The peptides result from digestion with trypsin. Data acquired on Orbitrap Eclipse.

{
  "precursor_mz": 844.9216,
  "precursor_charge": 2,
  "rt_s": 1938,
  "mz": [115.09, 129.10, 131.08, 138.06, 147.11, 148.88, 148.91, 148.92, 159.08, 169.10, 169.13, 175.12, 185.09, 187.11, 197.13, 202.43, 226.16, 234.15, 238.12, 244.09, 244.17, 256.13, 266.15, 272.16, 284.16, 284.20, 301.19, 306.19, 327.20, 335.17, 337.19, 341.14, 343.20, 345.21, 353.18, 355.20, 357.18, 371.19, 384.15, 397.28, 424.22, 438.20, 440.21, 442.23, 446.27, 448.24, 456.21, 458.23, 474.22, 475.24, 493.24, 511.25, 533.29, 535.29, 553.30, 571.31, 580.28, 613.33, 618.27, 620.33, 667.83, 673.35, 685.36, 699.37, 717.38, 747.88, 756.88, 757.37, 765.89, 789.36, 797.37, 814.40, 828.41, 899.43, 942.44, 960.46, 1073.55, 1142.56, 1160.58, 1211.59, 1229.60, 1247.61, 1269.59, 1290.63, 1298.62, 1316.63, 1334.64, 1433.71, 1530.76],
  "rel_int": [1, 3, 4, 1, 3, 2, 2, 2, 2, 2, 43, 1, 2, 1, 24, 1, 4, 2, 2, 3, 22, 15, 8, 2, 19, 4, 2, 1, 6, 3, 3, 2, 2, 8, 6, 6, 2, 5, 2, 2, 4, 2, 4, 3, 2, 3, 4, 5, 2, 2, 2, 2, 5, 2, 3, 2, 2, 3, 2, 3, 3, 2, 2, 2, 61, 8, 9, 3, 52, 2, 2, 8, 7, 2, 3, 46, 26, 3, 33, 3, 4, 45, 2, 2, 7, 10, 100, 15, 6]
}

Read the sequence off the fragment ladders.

Precursor neutral mass is 1687.829 Da (m/z 844.9216, charge state 2+).

y series | from C-terminus | start H2O + H+ (19.018):
y1 147.11: +128.09 = K
y2 244.17: +97.06 = P
y3 345.21: +101.04 = T
y5 533.29: +188.08 = maybe G + M, or S + T; order not shown
y6 620.33: +87.04 = S
y7 717.38: +97.05 = P
y9 960.46: +243.08 = maybe D + Q, or E + N; order not shown
y10 1073.55: +113.09 = L/I
y11 1160.58: +87.03 = S
y12 1247.61: +87.03 = S
y13 1334.64: +87.03 = S
y14 1433.71: +99.07 = V
y15 1530.76: +97.05 = P
From the last y ion up to MH+: 158.08 = maybe A + S, or G + T; order not shown

Reading from the N-terminal end, the b series starts at a proton (1.007):
b2 159.08: +158.07 = maybe A + S, or G + T; order not shown
b3 256.13: +97.05 = P
b4 355.20: +99.07 = V
b5 442.23: +87.03 = S

Sequence with mass gaps: (158.07 Da)PVSSSL(243.08 Da)PS(188.08 Da)TPK. Leu and Ile weigh the same, so both are written L.

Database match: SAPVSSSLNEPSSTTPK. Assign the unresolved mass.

The gap of 158.07 is SA, calculated 158.069.
The gap of 243.08 is NE, calculated 243.086.
The gap of 188.08 is ST, calculated 188.080.
The whole peptide comes to 1687.826 Da, against 1687.829 measured.

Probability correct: 99%
Peak labels: 147.11 (y1 +K) | 244.17 (y2 +P) | 345.21 (y3 +T) | 533.29 (y5 +ST) | 620.33 (y6 +S) | 717.38 (y7 +P) | 960.46 (y9 +NE) | 1073.55 (y10 +L) | 1160.58 (y11 +S) | 1247.61 (y12 +S) | 1334.64 (y13 +S) | 667.83 (y13++) | 1433.71 (y14 +V) | 1530.76 (y15 +P) | 765.89 (y15++) | 159.08 (b2 +SA) | 256.13 (b3 +P) | 355.20 (b4 +V) | 442.23 (b5 +S) | 129.10 (y1-H2O) | 226.16 (y2-H2O) | 327.20 (y3-H2O) | 699.37 (y7-H2O) | 828.41 (y8-H2O) | 1142.56 (y11-H2O) | 1229.60 (y12-H2O) | 1316.63 (y13-H2O) | 756.88 (y15-H2O++) | 757.37 (y15-NH3++) | 238.12 (b3-H2O) | 337.19 (b4-H2O) | 424.22 (b5-H2O) | 511.25 (b6-H2O) | 131.08 (a2) | 169.10 (int(AP)) | 169.13 (int(PV-CO)) | 185.09 (int(PS)) | 187.11 (int(VS)) | 197.13 (int(PV)) | 244.09 (int(NE)) | 266.15 (int(PVS-H2O)) | 284.16 (int(PVS)) | 357.18 (int(LNE)) | 371.19 (int(PVSS)) | 458.23 (int(PVSSS)) | 474.22 (int(PSSTT)) | 571.31 (int(PVSSSL))